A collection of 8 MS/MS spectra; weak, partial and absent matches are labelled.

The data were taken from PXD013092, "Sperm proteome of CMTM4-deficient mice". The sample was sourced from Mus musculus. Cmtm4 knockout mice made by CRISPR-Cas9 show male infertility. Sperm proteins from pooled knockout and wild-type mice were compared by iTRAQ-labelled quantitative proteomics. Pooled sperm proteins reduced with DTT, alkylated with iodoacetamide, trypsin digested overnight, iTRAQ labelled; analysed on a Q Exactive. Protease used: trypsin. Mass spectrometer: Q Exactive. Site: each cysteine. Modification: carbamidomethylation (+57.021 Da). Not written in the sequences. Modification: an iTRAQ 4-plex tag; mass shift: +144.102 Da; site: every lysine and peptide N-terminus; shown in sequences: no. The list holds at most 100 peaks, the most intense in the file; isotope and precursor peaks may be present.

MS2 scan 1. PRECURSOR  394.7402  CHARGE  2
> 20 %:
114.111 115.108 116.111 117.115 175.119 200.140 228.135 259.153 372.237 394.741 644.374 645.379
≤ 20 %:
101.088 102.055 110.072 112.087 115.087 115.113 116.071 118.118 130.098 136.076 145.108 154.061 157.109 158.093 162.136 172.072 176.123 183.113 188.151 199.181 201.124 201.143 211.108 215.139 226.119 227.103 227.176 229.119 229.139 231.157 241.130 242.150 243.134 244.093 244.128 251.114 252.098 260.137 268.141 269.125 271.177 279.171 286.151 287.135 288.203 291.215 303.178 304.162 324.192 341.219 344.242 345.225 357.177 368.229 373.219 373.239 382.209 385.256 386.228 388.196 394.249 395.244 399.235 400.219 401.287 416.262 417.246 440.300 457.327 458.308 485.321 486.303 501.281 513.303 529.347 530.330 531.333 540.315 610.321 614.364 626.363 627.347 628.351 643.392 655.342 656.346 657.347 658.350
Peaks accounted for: no ion series assigned
Putative peptide: none found

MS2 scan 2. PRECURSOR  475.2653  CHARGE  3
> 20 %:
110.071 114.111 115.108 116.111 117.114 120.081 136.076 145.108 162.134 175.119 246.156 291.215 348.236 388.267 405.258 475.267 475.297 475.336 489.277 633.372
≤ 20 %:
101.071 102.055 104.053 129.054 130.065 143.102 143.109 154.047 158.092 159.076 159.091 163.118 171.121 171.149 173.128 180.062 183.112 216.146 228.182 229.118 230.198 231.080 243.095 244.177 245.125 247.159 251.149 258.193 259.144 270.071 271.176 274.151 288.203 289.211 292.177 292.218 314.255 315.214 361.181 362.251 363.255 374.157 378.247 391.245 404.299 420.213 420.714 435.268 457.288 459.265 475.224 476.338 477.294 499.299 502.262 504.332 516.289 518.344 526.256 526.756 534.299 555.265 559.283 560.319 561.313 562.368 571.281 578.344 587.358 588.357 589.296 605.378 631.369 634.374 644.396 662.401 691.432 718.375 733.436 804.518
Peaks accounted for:
175.119: y1 +R
489.277: y5
560.319: y6 +A
292.177: b1 +F
405.258: b2 +L
518.344: b3 +L
605.378: b4 +S
662.401: b5 +G
733.436: b6 +A
158.092: y1-NH3
245.125: y2-NH3
644.396: b5-H2O
475.267: precursor³⁺
104.053: imm(M)
120.081: imm(F)
145.108: cleaved tag
114.111: reporter
115.108: reporter
116.111: reporter
117.114: reporter
Putative peptide: FLLSGAMAGAVSR [confident]

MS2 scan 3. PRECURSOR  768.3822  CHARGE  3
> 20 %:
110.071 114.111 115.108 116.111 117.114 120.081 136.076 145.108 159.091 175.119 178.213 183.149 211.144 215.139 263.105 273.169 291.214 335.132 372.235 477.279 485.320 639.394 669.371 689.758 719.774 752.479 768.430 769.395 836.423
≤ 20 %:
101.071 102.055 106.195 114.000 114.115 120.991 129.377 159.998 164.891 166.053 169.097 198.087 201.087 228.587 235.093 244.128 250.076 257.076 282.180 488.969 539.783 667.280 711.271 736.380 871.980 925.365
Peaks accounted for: no ion series assigned
Putative peptide: no confident match

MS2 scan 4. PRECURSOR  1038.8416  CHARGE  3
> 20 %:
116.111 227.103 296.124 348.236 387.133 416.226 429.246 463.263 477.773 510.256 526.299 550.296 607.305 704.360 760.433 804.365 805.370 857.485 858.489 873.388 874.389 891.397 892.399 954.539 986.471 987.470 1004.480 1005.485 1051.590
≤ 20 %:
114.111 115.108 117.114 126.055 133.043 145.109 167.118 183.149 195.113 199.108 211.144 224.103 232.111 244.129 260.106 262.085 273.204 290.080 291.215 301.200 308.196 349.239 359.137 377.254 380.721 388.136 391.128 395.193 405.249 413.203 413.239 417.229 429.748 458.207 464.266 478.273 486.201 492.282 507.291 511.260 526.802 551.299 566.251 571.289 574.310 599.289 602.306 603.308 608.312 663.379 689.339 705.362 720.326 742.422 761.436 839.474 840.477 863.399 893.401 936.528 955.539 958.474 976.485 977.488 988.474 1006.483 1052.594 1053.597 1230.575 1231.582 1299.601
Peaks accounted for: no ion series assigned
Putative peptide: not identified

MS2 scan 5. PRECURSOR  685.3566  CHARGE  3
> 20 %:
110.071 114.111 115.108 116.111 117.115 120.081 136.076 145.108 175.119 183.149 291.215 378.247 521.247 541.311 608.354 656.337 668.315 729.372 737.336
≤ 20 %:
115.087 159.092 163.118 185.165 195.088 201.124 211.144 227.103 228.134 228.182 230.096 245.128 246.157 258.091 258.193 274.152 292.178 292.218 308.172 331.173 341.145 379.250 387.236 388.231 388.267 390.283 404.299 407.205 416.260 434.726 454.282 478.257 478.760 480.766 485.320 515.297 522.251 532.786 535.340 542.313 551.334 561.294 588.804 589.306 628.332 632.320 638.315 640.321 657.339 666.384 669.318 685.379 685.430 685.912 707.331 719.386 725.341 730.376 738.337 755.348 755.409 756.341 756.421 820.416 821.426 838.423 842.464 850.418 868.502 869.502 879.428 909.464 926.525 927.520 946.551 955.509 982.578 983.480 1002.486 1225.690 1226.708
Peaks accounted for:
175.119: y1 +R
632.320: y4 +FFY
729.372: y5 +P
842.464: y6 +I
1002.486: y7 +C
274.152: b1 +E
955.509: b8
478.257: b8²⁺
850.418: b14-NH3²⁺
246.157: a1
120.081: imm(F)
136.076: imm(Y)
145.108: cleaved tag
114.111: reporter
115.108: reporter
116.111: reporter
117.115: reporter
478.760: b8²⁺ isotope
730.376: y5 isotope
Putative peptide: ERPGLGSNPCIPFFYR [possible]

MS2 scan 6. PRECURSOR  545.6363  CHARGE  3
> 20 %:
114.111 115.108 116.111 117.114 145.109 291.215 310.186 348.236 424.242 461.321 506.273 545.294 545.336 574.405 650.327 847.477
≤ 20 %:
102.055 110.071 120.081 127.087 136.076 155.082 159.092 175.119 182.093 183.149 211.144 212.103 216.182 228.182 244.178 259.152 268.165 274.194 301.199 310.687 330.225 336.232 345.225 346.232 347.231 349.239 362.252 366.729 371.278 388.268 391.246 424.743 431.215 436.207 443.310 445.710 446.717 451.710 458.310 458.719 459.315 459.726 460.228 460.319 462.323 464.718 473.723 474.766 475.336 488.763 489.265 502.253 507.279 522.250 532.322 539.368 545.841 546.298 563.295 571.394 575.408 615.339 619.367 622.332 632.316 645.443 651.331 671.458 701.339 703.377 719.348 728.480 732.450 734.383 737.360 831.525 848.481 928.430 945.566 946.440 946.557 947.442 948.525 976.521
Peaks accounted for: no ion series assigned
Putative peptide: unknown

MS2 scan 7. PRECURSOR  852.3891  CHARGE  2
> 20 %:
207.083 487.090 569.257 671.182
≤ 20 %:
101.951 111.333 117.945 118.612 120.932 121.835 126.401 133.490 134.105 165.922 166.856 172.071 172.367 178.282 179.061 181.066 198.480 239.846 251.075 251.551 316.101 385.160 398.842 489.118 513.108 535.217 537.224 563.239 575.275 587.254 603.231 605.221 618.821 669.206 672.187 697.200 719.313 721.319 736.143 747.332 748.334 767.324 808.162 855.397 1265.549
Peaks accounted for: no ion series assigned
Putative peptide: unknown

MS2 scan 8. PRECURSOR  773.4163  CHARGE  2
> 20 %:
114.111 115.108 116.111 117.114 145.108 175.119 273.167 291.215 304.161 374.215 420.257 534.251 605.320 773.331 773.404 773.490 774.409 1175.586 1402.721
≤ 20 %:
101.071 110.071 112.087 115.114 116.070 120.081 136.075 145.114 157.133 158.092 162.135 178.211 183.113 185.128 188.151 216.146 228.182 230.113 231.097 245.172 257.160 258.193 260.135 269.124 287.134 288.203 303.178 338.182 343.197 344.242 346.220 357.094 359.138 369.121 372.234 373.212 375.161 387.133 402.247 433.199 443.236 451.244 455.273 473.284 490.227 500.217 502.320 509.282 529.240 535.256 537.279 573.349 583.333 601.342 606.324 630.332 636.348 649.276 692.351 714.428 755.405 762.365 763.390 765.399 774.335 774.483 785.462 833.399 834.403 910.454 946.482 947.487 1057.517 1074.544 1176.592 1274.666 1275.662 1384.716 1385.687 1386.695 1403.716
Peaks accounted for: no ion series assigned
Putative peptide: not identified